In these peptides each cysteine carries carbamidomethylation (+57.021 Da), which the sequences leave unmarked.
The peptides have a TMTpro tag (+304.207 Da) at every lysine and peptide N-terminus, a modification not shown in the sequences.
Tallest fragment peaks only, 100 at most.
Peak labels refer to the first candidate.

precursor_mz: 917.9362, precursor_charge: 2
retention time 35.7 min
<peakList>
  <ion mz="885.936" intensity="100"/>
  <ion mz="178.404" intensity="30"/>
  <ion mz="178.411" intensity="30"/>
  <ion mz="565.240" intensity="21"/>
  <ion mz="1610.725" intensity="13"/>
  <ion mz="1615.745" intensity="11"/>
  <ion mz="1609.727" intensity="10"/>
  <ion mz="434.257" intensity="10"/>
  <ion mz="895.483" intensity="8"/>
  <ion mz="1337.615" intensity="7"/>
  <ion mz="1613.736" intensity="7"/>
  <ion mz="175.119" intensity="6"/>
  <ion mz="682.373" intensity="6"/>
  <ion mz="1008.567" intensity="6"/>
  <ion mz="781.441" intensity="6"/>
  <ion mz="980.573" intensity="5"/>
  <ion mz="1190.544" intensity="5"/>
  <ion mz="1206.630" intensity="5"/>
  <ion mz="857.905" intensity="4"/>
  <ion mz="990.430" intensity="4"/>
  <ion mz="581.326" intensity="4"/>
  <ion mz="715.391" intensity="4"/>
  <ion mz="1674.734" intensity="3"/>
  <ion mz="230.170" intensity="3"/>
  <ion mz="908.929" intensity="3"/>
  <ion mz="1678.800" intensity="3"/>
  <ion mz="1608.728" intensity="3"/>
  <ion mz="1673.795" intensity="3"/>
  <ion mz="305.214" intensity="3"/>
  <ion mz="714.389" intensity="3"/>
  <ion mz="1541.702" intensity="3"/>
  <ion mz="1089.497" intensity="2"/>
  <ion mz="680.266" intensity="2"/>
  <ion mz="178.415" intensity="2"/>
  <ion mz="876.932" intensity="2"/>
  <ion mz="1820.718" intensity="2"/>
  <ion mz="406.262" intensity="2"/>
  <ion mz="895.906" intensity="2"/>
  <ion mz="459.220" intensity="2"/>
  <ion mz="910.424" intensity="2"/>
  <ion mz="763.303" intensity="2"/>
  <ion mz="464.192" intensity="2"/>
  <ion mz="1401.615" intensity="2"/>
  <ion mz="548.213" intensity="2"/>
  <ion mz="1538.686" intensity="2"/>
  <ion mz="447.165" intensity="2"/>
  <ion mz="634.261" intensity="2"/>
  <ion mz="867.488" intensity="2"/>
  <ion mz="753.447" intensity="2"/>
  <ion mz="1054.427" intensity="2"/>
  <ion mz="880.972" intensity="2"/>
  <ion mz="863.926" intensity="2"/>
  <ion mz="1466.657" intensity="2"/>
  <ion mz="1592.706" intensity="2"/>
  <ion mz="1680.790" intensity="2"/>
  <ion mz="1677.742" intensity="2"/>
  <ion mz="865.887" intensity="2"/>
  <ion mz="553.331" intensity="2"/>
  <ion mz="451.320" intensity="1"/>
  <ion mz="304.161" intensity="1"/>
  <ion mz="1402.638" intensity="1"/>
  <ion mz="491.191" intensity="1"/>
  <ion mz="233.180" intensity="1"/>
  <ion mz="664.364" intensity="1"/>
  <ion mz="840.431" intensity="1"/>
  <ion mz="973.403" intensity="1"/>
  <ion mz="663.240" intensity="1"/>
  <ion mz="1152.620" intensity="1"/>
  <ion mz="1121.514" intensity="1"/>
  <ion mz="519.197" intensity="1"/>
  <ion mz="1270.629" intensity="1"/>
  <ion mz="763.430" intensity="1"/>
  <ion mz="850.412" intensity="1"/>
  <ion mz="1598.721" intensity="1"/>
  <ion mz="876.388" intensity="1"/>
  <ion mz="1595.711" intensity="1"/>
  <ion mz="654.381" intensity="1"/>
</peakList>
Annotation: 175.119 is y(1), 304.161 is y(2), 305.214 is intact tag, 406.262 is a(1), 434.257 is b(1), 447.165 is y(3)-NH3, 464.192 is y(3), 548.213 is y(4)-NH3, 553.331 is a(2), 565.240 is y(4), 581.326 is b(2), 654.381 is a(3), 663.240 is y(5)-NH3, 664.364 is b(3)-H2O, 680.266 is y(5), 682.373 is b(3), 753.447 is a(4), 763.303 is y(6)-CH4SO, 763.430 is b(4)-H2O, 781.441 is b(4), 867.488 is a(5), 876.388 is y(7)-CH4SO, 885.936 is p-CH4SO^2+, 895.483 is b(5), 908.929 is p-H2O^2+, 980.573 is a(6), 990.430 is y(8)-CH4SO, 1008.567 is b(6), 1054.427 is y(8), 1089.497 is y(9)-CH4SO, 1190.544 is y(10)-CH4SO, 1206.630 is b(8)-CH4SO, 1270.629 is b(8), 1337.615 is y(11)-CH4SO, 1401.615 is y(11)
Sequence: EFTVNIM[+15.9949]DTCER 99%
Theoretical neutral mass: 1833.8562 Da; Precursor mass error: +0.9 ppm; Explained intensity: 57%; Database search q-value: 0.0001; Protein: DnaJ homolog subfamily A member 3, mitochondrial (DNAJA3, Q96EY1); Position in protein: 227-238; Precursor neutral mass: 1833.858 Da; Order taken from the database: none

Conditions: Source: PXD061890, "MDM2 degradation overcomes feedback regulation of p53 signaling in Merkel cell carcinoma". The sample originates from Homo sapiens. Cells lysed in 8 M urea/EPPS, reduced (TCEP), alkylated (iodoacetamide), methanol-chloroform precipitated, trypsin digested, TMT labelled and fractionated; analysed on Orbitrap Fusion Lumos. Digested with trypsin. Mass spectrometer: Orbitrap Fusion Lumos. Fragmentation method: HCD.